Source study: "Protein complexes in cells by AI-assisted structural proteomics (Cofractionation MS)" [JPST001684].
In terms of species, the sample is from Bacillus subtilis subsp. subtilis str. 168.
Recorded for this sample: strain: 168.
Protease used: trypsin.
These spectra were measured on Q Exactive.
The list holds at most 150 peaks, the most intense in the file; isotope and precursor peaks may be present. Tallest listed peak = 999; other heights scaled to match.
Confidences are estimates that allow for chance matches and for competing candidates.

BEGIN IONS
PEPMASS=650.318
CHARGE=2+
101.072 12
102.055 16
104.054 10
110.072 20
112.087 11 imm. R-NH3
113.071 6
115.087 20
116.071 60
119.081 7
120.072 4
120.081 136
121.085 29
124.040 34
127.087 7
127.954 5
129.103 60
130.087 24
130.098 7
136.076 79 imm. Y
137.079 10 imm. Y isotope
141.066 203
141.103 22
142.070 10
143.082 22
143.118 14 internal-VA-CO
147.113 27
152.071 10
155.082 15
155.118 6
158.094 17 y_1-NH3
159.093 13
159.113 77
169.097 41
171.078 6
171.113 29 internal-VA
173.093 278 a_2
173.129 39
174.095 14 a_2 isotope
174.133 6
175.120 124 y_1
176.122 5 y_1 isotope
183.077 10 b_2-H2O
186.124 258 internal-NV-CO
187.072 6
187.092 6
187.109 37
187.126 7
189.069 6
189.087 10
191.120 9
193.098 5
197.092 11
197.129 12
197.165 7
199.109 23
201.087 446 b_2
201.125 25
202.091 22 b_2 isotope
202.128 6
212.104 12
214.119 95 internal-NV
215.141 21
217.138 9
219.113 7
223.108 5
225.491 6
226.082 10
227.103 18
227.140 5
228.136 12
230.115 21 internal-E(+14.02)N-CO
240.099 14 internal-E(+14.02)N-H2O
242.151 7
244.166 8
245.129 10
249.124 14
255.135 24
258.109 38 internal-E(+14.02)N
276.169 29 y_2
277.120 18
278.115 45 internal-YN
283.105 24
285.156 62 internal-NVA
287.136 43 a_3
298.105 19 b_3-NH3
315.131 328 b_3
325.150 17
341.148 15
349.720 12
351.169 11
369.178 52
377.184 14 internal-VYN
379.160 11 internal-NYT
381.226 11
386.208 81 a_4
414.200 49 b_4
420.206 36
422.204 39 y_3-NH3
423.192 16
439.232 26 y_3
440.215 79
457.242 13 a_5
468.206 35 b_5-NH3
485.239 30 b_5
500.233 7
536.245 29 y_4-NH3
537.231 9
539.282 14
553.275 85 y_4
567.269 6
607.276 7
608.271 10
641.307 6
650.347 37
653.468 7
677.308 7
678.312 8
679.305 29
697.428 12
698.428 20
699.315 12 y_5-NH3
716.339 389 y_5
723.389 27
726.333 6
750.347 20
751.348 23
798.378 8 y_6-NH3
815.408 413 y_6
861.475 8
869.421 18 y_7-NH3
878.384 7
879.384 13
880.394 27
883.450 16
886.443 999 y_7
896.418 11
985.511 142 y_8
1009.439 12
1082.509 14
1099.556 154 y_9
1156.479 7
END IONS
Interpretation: GE(+14.02)NVAVYNYTR
Match confidence: 0.90
Next best: none
Elemental formula: C57H86N16O19
Matched intensity: 70%
Bond coverage: 9 of 10
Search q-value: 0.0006
Source protein: 6-phosphogluconate dehydrogenase, NAD(+)-dependent, decarboxylating (gntZ, P12013)
Residues: 25-35
Organism: Bacillus subtilis